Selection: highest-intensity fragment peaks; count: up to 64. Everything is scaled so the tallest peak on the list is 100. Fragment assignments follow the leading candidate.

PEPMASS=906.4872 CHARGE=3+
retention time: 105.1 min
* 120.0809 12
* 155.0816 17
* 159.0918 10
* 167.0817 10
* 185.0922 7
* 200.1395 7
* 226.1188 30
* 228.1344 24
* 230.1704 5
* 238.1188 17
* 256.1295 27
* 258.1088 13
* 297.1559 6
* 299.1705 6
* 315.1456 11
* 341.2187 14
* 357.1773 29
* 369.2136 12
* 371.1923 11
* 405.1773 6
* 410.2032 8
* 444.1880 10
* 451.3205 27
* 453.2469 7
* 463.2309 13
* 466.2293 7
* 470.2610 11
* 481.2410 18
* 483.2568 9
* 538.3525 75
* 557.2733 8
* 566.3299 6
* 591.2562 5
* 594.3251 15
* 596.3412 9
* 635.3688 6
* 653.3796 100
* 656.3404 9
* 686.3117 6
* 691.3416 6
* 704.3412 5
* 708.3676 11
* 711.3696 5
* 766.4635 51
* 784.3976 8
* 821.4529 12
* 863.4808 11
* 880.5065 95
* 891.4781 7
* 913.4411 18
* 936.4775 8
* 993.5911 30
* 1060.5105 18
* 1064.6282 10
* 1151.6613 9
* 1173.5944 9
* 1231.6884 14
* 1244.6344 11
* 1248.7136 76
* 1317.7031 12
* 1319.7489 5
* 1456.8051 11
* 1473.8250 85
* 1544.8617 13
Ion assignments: 653.3796 [y3], 880.5065 [y5], 1473.8250 [y12], 1248.7136 [y9], 538.3525 [y2], 766.4635 [y4], 993.5911 [y6], 226.1188 [int(APG)], 357.1773 [b3], 256.1295 [int(APS)], 451.3205 [y1], 228.1344 [b2], 481.2410 [int(PGAPSA)], 913.4411 [b7], 1060.5105 [b8], 155.0816 [int(PG)], 238.1188 [int(APS-H2O)], 341.2187 [int(INL)], 1231.6884 [y9-NH3], 258.1088 [int(QE)], 1544.8617 [y13], 369.2136 [int(PSAI)], 120.0809 [Imm-F], 863.4808 [y5-NH3], 1244.6344 [b10], 470.2610 [b4], 371.1923 [int(QEI)], 315.1456 [int(WQ)], 1456.8051 [y12-NH3], 1064.6282 [y7], 167.0817 [int(PS-H2O)], 444.1880 [int(WQE)], 159.0918 [Imm-W], 1151.6613 [y8], 483.2568 [int(PSAIN)], 596.3412 [int(PSAINL)], 656.3404 [b5], 1173.5944 [b9], 557.2733 [int(QEIW)], 410.2032 [int(PGAPS)], 784.3976 [b6], 185.0922 [int(PS)], 200.1395 [a2], 297.1559 [int(APGA)], 405.1773 [int(QEF)], 299.1705 [int(AIN)], 635.3688 [y3-H2O], 1319.7489 [y10], 591.2562 [int(WQEF)]
Sequences that fit:
1. VQEIWQEFLAPGAPSAINLDSK[TMTpro] - 99%
Modifications: a TMTpro tag on K22 | Precursor error: +0.0 ppm | Cleavages seen: 19 of 21

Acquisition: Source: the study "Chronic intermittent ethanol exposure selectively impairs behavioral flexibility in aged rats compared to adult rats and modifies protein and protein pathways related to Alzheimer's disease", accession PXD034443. Organism of origin: Rattus norvegicus. Digestion protease: trypsin. Instrument of acquisition: Q Exactive HF.